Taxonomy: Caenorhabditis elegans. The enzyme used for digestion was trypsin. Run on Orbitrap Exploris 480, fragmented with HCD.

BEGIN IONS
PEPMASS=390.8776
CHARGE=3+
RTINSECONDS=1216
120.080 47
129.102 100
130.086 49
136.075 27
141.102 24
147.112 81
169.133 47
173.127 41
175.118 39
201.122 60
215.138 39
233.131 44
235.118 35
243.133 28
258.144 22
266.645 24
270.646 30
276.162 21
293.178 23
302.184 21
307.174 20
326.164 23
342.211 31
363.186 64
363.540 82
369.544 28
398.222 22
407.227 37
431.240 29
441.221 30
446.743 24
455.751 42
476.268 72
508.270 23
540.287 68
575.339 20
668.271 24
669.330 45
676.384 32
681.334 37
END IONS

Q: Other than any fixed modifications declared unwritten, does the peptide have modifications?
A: Yes, record oxidation on M1.

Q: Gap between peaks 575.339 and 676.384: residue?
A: The residue mass of threonine (T) is 101.048, which matches the gap of 101.045.

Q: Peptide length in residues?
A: It contains 10 residues.

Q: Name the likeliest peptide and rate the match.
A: M[+15.9949]LPHTVISEK
Chance of being right: 99%

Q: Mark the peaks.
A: 147.112 y1, 363.186 y3, 476.268 y4, 575.339 y5, 676.384 y6, 407.227 y7++, 455.751 y8++, 129.102 y1-H2O, 130.086 y1-NH3, 258.144 y2-H2O, 398.222 y7-H2O++, 446.743 y8-H2O++, 431.240 b4-CH4SO, 233.131 a2, 369.544 precursor-CH4SO+++

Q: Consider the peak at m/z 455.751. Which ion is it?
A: For m/z 455.751, the assignment is y8++: the last 8 residues (PHTVISEK), charge 2+.

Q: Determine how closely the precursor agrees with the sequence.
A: Against the calculated m/z of 390.8778, the error is -0.4 ppm.

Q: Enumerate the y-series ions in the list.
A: y1, y3, y4, y5, y6, y7 and y8.